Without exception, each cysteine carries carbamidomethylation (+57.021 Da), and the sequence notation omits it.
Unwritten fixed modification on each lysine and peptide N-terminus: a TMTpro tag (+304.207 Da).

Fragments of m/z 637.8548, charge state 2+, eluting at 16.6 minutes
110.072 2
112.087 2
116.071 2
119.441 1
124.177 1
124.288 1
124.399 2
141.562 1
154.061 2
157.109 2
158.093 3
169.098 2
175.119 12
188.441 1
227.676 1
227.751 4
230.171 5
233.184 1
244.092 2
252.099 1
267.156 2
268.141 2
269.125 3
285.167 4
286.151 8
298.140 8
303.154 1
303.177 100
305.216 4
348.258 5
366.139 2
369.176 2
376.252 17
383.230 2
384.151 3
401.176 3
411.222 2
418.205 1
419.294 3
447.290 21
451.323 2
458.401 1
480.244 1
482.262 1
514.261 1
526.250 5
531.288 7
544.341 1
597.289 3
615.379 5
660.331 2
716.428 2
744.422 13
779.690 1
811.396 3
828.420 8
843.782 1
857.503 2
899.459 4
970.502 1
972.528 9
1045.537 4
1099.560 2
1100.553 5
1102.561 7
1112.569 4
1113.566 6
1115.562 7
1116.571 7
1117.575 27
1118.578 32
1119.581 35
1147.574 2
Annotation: y1 +R (175.119), y2 +Q (303.177), y3 +D (418.205), y4 +I (531.288), y5 +E (660.331), y7 +PA (828.420), y8 +A (899.459), b1 +A (376.252), b2 +A (447.290), b3 +P (544.341), b4 +A (615.379), b5 +E (744.422), b6 +I (857.503), b7 +D (972.528), y1-H2O (157.109), y1-NH3 (158.093), y2-H2O (285.167), y2-NH3 (286.151), y3-NH3 (401.176), y4-NH3 (514.261), y7-NH3 (811.396), a1 (348.258), a2 (419.294), a5 (716.428), int. AP (169.098), int. DQ (244.092), int. PAE (298.140), int. APAE (369.176), int. PAEI (411.222), int. PAEID (526.250), imm R-NH3 (112.087), tag ion (305.216)
Call: AAPAEIDQR
Chance of being right: 99%
Modified residues: only the fixed ones
Chemical formula: C48[13C]7H92N14[15N]2O18
Share of listed intensity explained: 58%
Organism: Homo sapiens
Observed mass: 1273.695 Da
Order taken from the database: none

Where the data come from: The origin of the sample is Homo sapiens. Experimental condition: material: cells. Peptides were produced with trypsin as the protease. Note that fragmentation was by HCD.